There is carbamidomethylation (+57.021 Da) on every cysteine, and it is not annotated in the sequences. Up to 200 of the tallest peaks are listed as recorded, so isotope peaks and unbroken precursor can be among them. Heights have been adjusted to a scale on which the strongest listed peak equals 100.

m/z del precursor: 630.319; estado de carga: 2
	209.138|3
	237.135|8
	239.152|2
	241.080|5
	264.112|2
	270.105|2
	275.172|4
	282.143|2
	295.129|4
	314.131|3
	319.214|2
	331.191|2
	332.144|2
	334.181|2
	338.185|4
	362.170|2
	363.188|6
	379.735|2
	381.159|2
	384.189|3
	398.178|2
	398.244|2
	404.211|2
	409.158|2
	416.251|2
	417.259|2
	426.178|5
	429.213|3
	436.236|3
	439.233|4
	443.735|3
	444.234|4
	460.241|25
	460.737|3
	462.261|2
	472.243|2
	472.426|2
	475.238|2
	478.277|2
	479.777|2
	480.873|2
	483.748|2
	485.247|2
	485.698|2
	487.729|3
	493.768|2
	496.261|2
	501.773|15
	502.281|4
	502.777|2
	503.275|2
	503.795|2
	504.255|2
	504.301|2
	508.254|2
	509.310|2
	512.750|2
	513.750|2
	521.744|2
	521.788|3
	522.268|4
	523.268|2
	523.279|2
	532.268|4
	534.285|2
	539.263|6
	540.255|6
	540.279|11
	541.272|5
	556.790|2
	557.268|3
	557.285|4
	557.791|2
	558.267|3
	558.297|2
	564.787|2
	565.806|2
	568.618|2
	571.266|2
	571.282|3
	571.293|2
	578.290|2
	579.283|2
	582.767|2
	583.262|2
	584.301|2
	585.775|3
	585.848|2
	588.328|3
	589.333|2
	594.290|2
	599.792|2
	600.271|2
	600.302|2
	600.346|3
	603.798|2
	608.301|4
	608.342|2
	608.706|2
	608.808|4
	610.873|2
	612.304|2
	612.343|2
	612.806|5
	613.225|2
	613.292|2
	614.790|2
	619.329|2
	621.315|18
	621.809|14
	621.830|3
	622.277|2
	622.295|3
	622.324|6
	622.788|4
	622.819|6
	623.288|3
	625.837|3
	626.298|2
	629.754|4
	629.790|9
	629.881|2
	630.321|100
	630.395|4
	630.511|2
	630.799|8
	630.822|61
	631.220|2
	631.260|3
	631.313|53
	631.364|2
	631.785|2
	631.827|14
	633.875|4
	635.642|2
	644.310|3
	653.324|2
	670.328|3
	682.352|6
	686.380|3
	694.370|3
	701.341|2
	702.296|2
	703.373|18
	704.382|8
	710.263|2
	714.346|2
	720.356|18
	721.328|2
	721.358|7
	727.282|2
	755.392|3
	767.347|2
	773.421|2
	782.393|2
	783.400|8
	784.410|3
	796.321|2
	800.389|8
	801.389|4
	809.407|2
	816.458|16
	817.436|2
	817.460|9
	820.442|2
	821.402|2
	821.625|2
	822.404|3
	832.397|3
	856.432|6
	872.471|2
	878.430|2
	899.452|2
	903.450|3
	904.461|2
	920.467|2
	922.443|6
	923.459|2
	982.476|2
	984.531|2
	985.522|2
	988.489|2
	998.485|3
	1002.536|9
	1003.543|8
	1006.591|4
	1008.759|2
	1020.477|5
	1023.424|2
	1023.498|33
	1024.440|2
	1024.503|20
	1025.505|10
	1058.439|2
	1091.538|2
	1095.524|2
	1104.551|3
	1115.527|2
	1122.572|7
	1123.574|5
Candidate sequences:
1. HVTTTPYPTDK (high, 99%)
Modified residues: none
Elemental formula: C56H86N14O19
Calculated mass: 1258.6194 Da
Explained intensity: 33%
Bonds covered: 9 of 10
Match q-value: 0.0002
Precursor neutral mass: 1258.623 Da
Stretches of unproven order: P6-Y7
Peak labels: a2 (209.138), b2 (237.135), b3 (338.185), internal-TPY (362.170), y3 (363.188), b4 (439.233), y4 (460.241), b5-H2O (522.268), b5-H2O isotope (523.268), b5 (540.279), b10 2+ (557.268), b6-H2O (619.329), precursor-H2O 2+ (621.315), precursor 2+ (630.321), y6 (720.356), y6 isotope (721.358), b7-H2O (782.393), b7 (800.389), b7 isotope (801.389), y7 (821.402), y8 (922.443), b9 (998.485), y9 (1023.498), y9 isotope (1024.503), y9 2nd isotope (1025.505), b10-H2O (1095.524), y10-H2O (1104.551), y10 (1122.572), y10 isotope (1123.574)

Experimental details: The sample comes from Adineta vaga. Sample conditions: material: whole animal soluble protein extract. Protease used: trypsin. Acquisition instrument: timsTOF Pro.